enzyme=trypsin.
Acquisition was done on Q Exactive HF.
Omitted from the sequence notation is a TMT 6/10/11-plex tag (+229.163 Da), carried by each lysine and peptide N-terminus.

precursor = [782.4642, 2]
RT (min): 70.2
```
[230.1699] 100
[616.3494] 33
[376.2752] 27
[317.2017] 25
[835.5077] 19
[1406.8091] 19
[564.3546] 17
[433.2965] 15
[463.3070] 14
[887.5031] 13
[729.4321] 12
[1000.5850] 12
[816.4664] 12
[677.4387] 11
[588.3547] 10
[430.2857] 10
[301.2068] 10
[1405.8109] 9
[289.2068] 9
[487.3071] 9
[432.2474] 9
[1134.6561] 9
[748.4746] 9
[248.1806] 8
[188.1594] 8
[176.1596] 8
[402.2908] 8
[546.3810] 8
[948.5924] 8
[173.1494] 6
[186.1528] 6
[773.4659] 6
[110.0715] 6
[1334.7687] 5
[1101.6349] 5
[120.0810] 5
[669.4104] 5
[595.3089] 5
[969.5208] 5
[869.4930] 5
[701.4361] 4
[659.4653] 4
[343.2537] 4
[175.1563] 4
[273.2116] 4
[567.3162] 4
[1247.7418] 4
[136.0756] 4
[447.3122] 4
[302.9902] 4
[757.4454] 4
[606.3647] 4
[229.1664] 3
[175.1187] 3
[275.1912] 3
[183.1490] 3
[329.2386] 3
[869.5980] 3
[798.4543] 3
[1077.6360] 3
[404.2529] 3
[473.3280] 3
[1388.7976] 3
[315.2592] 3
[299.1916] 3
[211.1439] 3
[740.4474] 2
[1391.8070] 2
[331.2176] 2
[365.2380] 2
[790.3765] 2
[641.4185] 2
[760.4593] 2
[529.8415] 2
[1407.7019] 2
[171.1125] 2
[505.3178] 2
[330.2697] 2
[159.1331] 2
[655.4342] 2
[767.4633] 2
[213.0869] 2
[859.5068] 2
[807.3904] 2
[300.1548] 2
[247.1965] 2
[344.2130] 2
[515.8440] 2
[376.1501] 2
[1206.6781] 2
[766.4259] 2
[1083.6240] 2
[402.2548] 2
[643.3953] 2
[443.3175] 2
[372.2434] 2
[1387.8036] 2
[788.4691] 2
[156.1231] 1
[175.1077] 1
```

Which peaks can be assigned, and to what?
y1 at 376.2752 | y2 at 463.3070 | y3 at 564.3546 | y4 at 677.4387 | y5 at 748.4746 | y6 at 835.5077 | y7 at 948.5924 | y8 at 1077.6360 | y9 at 1134.6561 | y10 at 1247.7418 | b1 at 317.2017 | b2 at 430.2857 | b3 at 487.3071 | b4 at 616.3494 | b5 at 729.4321 | b6 at 816.4664 | b7 at 887.5031 | b8 at 1000.5850 | b9 at 1101.6349 | b6-H2O at 798.4543 | b7-H2O at 869.4930 | b9-H2O at 1083.6240 | a1 at 289.2068 | a2 at 402.2908 | a4 at 588.3547 | a5 at 701.4361 | a6 at 788.4691 | a7 at 859.5068 | prec-H2O^2 at 773.4659 | internal LG at 171.1125 | internal LGE at 300.1548 | intact tag at 230.1699

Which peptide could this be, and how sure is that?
{"SLGEISALTSK": "99%"}
Probably mixed in: AMYPDYFAK, charge 2, m/z 782.41; its peaks: b2 at 432.2474 | y2 at 447.3122 | b3 at 595.3089 | y4 at 757.4454 | b5 at 807.3904 | y6 at 969.5208